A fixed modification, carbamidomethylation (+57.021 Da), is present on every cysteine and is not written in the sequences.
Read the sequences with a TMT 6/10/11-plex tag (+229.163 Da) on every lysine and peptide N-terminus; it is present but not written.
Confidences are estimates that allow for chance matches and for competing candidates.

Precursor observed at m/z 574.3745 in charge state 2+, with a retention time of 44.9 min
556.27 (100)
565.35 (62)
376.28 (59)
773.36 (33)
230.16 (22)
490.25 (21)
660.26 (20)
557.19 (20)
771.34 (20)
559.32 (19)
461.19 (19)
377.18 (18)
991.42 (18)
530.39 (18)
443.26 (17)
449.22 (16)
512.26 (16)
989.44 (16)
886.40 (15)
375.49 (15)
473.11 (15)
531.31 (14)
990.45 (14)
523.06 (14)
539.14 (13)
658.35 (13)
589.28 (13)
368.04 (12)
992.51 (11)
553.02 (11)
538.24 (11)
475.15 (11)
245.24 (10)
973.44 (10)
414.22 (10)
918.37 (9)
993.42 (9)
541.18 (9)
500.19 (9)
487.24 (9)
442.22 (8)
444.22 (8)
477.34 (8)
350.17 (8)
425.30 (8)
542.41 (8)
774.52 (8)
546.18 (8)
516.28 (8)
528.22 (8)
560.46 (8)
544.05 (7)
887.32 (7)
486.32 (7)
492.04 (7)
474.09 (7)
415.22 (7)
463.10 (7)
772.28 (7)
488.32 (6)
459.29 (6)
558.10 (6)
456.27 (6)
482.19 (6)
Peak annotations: {"559.32": "y5", "658.35": "y6", "771.34": "y7", "490.25": "b2", "589.28": "b3", "660.26": "b4", "773.36": "b5", "886.40": "b6", "973.44": "b7", "565.35": "precursor-H2O++", "560.46": "y5 isotope", "772.28": "y7 isotope", "774.52": "b5 isotope", "887.32": "b6 isotope"}
Leading candidate: FLVALISR
ID confidence: secure, 99%
Calculated mass: 1146.7328 Da
From protein: Phosphatidylinositide phosphatase SAC2 (INPP5F, Q9Y2H2)
Taxon: Homo sapiens
Neutral mass: 1146.734 Da
Order taken from the database: none

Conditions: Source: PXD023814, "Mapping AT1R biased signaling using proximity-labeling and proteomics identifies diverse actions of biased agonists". Sample origin: Homo sapiens. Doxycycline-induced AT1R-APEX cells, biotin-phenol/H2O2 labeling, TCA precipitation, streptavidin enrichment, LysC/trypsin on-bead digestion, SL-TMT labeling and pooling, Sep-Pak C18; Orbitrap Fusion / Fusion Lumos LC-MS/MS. Sample conditions: material: cells (streptavidin-enriched proximity-labeled proteins); genotype: doxycycline-inducible AT1R-APEX overexpression; extract: biotin-streptavidin enrichment; method: TMT multiplexed labeling, Orbitrap. Protease used: trypsin. Fragmentation used: CID. Expect fragment mass errors of up to 0.5 m/z.